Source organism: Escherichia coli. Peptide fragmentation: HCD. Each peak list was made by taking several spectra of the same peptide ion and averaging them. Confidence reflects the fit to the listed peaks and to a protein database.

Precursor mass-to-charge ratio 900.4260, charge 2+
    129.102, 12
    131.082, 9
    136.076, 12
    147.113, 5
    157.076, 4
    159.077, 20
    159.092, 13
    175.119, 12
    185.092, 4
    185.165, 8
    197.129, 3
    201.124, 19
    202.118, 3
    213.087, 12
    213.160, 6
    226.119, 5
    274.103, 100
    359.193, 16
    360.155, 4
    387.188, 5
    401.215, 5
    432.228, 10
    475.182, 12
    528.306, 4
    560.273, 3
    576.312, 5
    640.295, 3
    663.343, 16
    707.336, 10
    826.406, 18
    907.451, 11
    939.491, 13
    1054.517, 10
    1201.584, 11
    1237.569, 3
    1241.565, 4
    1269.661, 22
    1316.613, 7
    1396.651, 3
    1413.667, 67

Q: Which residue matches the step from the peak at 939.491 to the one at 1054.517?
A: gap=115.026; residue=aspartate (D); residue mass=115.027

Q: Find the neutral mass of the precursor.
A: Multiplying (m/z − 1.00728) by 2 gives a neutral mass of 1798.837 Da.

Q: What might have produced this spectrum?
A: {"SADIPDFDLYSSNTVR": 0.99}

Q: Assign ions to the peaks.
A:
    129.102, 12 [unknown]
    131.082, 9 [a2+]
    136.076, 12 [immonium Y]
    147.113, 5 [unknown]
    157.076, 4 [unknown]
    159.077, 20 [b2+]
    159.092, 13 [unknown]
    175.119, 12 [y1+]
    185.092, 4 [int(PD-CO)]
    185.165, 8 [unknown]
    197.129, 3 [unknown]
    201.124, 19 [int(TV)]
    202.118, 3 [unknown]
    213.087, 12 [int(PD)]
    213.160, 6 [unknown]
    226.119, 5 [unknown]
    274.103, 100 [b3+]
    359.193, 16 [a4+]
    360.155, 4 [int(PDF)]
    387.188, 5 [b4+]
    401.215, 5 [unknown]
    432.228, 10 [unknown]
    475.182, 12 [int(PDFD)]
    528.306, 4 [unknown]
    560.273, 3 [unknown]
    576.312, 5 [y5+]
    640.295, 3 [unknown]
    663.343, 16 [y6+]
    707.336, 10 [y12++]
    826.406, 18 [y7+]
    907.451, 11 [unknown]
    939.491, 13 [y8+]
    1054.517, 10 [y9+]
    1201.584, 11 [y10+]
    1237.569, 3 [unknown]
    1241.565, 4 [unknown]
    1269.661, 22 [unknown]
    1316.613, 7 [y11+]
    1396.651, 3 [y12-NH3+]
    1413.667, 67 [y12+]

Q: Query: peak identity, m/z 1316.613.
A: m/z 1316.613 corresponds to y11+, i.e. the last 11 residues (DFDLYSSNTVR), charge 1+.

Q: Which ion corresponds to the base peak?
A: The ion b3+ gives the peak at m/z 274.103; it corresponds to the first 3 residues (SAD), charge 1+.